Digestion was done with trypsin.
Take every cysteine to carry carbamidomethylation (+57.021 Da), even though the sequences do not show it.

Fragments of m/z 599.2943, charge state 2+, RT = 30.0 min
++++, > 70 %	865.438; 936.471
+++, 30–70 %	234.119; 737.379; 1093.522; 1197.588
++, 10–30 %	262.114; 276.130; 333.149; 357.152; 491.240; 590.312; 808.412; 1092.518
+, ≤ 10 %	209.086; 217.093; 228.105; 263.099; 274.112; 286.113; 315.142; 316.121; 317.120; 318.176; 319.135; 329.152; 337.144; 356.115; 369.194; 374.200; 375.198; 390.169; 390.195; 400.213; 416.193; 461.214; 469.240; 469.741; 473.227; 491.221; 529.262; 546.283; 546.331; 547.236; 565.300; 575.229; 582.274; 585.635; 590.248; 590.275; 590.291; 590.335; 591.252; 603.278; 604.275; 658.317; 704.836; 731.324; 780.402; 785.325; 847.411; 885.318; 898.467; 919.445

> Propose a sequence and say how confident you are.
NFAGAFVTENK (prob. 99%)

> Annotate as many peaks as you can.
936.471 y9; 865.438 y8; 737.379 y6; 234.119 a2; 1197.588 prec; 491.240 y4; 590.312 y5; 262.114 b2; 590.291 prec-H2O²⁺; 473.227 y4-H2O; 461.214 b5; 390.195 y3; 591.252 b6-NH3; 315.142 b3-H2O; 919.445 b9-H2O; 369.194 y6²⁺; 590.275 b6-H2O

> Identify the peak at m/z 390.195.
m/z 390.195: y3, the last 3 residues (ENK), charge 1+.

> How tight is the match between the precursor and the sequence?
By calculation the m/z is 599.2986, which means an error of -7.1 ppm.